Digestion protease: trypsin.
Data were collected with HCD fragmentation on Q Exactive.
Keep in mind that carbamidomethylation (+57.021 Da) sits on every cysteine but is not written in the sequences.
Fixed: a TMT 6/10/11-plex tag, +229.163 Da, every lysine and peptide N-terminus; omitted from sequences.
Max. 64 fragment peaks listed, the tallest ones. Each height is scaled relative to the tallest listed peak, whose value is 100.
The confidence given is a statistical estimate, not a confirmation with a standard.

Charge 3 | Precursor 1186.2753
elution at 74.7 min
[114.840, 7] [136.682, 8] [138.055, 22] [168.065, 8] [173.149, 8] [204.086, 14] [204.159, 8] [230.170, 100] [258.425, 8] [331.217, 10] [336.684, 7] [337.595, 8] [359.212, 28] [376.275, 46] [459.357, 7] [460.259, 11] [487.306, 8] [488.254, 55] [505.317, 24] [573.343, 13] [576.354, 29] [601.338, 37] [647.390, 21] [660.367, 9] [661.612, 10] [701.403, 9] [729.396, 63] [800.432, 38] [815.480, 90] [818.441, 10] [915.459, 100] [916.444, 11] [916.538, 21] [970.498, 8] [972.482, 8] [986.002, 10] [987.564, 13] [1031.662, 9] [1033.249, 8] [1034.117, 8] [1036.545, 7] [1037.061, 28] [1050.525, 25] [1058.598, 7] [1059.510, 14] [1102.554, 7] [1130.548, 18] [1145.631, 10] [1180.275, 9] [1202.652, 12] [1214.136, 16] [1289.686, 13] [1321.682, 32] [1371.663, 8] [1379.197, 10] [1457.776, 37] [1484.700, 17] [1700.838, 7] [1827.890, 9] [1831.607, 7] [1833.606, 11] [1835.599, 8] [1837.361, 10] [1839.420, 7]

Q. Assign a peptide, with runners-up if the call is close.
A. EELQAN[Deamidated]GSAPAADKEEPASGSAATPAAAEK (prob. 99%)

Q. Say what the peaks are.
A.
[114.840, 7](unassigned) [136.682, 8](unassigned) [138.055, 22](unassigned) [168.065, 8](unassigned) [173.149, 8](unassigned) [204.086, 14](unassigned) [204.159, 8](unassigned) [230.170, 100](intact tag) [258.425, 8](unassigned) [331.217, 10](a1+) [336.684, 7](unassigned) [337.595, 8](unassigned) [359.212, 28](b1+) [376.275, 46](y1+) [459.357, 7](unassigned) [460.259, 11](a2+) [487.306, 8](y2-H2O+) [488.254, 55](b2+) [505.317, 24](y2+) [573.343, 13](a3+) [576.354, 29](y3+) [601.338, 37](b3+) [647.390, 21](y4+) [660.367, 9](unassigned) [661.612, 10](unassigned) [701.403, 9](y5-NH3+) [729.396, 63](b4+) [800.432, 38](b5+) [815.480, 90](y6+) [818.441, 10](unassigned) [915.459, 100](b6+) [916.444, 11](unassigned) [916.538, 21](unassigned) [970.498, 8](unassigned) [972.482, 8](b7+) [986.002, 10](b15++) [987.564, 13](y8+) [1031.662, 9](unassigned) [1033.249, 8](unassigned) [1034.117, 8](unassigned) [1036.545, 7](unassigned) [1037.061, 28](y17++) [1050.525, 25](b16++) [1058.598, 7](y9+) [1059.510, 14](b8+) [1102.554, 7](a9+) [1130.548, 18](b9+) [1145.631, 10](y10+) [1180.275, 9](precursor-H2O+++) [1202.652, 12](y11+) [1214.136, 16](y21++) [1289.686, 13](y12+) [1321.682, 32](y24++) [1371.663, 8](b24++) [1379.197, 10](y25++) [1457.776, 37](y14+) [1484.700, 17](b13+) [1700.838, 7](unassigned) [1827.890, 9](unassigned) [1831.607, 7](unassigned) [1833.606, 11](unassigned) [1835.599, 8](unassigned) [1837.361, 10](unassigned) [1839.420, 7](unassigned)

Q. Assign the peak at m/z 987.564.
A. The m/z 987.564 peak is y8+, meaning the last 8 residues (ATPAAAEK), charge 1+.